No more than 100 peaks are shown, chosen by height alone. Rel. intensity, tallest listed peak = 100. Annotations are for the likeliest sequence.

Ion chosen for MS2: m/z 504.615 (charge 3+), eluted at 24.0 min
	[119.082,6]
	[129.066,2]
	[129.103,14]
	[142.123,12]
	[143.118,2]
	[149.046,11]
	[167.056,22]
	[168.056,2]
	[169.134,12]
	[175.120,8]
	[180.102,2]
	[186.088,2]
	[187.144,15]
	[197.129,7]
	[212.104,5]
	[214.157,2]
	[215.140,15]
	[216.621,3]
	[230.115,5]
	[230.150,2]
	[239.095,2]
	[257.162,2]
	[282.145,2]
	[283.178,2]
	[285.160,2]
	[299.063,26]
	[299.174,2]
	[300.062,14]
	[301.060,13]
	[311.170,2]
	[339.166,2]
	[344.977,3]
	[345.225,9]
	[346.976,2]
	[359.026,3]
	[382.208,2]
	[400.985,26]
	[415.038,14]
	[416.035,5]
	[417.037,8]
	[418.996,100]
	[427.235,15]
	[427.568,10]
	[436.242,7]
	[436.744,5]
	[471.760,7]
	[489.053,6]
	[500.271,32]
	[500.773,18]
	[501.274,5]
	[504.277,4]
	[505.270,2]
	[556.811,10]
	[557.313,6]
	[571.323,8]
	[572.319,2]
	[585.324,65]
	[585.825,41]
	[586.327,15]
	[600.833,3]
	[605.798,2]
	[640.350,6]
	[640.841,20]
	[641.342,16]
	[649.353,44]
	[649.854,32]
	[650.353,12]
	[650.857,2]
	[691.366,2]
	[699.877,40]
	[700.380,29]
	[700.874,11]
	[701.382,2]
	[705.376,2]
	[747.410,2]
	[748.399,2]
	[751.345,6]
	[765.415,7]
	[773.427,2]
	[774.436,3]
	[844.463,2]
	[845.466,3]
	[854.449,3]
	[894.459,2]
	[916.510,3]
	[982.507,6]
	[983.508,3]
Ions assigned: 129.066 -> internal-GA; 175.120 -> y1; 186.088 -> internal-QG; 187.144 -> a2; 197.129 -> b2-H2O; 215.140 -> b2; 230.115 -> internal-TQ; 299.174 -> internal-QGL; 345.225 -> y3; 382.208 -> b4-H2O; 427.235 -> y8-H2O++; 436.242 -> y8++; 436.744 -> y8++ M+1; 471.760 -> y9++; 500.271 -> y10++; 500.773 -> y10++ M+1; 501.274 -> y10++ M+2; 556.811 -> y11++; 557.313 -> y11++ M+1; 571.323 -> y5; 585.324 -> y12++; 585.825 -> y12++ M+1; 586.327 -> y12++ M+2; 640.350 -> y13-H2O++; 649.353 -> y13++; 649.854 -> y13++ M+1; 650.353 -> y13++ M+2; 650.857 -> y13++ M+3; 691.366 -> y14-NH3++; 699.877 -> y14++; 700.380 -> y14++ M+1; 854.449 -> y8-NH3; 982.507 -> y10-NH3; 983.508 -> y10-NH3 M+1
Peptide call: ITQGLGAGSRPEIGR
Confidence in the match: near certain
Formula: C63H110N22O21; Calculated monoisotopic mass: 1510.8216 Da; Bond coverage: 10 of 14; Order taken from the database: G8-R10, P11-E12, I13-G14
Apparently also in the isolation window: GGPVAGGVAAAGDRLNK, 3+, precursor 503.94. Ions: 212.104 -> b3; 311.170 -> b4; 773.427 -> y7; 844.463 -> y8

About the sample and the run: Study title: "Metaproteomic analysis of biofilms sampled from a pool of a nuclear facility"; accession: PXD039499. The protease used was trypsin. The spectra were recorded on Q Exactive HF.